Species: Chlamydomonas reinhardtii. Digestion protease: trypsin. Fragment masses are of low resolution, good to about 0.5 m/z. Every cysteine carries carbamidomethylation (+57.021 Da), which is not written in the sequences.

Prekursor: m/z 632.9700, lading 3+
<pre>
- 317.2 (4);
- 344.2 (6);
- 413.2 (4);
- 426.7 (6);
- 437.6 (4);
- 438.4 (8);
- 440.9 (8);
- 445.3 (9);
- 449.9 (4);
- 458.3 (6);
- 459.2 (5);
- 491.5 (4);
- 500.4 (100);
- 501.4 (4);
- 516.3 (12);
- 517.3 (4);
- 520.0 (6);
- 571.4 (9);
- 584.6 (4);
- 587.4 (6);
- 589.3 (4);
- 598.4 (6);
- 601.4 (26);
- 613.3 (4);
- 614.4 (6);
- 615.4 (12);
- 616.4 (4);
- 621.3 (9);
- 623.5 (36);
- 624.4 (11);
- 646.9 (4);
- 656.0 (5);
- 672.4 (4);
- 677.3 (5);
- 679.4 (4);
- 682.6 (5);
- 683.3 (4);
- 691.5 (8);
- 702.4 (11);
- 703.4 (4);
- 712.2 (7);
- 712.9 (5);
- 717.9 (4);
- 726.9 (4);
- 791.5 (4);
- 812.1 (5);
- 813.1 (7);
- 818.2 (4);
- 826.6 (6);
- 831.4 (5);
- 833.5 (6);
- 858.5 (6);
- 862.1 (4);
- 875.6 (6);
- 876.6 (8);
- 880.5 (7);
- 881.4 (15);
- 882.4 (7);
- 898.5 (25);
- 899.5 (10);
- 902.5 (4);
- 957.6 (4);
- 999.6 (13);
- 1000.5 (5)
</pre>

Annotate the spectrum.
- y3, 317.2
- y4, 445.3
- y5, 516.3
- y6, 587.4
- y7, 702.4
- y8, 831.4
- y9, 902.5
- y10, 999.6
- y10²⁺, 500.4
- b7, 898.5
- b10²⁺, 598.4
- b13²⁺, 726.9
- b16²⁺, 862.1
- b7-H2O, 880.5
- b7-NH3, 881.4
- b7-H2O²⁺, 440.9
- y5 13C, 517.3
- y7 13C, 703.4
- b7-NH3 13C, 882.4
- b7 13C, 899.5
- y10 13C, 1000.5

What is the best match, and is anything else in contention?
QYSKDYIPAEDAAQAAR (0.99)

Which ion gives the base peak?
The peak at m/z 500.4 comes from y10²⁺, that is, the last 10 residues (PAEDAAQAAR), charge 2+.

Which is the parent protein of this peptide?
TNase-like domain-containing protein (CHLRE_01g048150v5, A0A2K3E7W0), residues 168 to 184.

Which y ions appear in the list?
y3, y4, y5, y6, y7, y8, y9 and y10.